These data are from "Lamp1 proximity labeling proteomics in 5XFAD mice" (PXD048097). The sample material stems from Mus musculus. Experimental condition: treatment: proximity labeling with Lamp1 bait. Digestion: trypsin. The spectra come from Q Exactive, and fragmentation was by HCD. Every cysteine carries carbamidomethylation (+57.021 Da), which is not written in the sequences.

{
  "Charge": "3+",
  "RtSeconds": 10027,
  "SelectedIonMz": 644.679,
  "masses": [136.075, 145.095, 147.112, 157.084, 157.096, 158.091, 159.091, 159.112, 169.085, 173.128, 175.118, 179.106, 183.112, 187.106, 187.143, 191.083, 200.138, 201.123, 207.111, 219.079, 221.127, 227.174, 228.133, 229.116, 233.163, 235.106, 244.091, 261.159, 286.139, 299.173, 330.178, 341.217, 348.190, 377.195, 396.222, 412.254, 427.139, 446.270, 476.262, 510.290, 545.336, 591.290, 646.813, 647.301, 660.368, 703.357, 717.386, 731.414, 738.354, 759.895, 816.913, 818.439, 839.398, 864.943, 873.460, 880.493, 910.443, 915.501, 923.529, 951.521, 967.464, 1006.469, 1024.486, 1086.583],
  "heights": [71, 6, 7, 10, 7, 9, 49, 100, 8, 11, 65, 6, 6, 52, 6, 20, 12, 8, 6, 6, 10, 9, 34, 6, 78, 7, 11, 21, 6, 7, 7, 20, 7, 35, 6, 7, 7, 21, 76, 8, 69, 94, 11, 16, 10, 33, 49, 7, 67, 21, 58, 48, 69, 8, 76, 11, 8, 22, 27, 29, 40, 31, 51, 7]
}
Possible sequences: no reliable match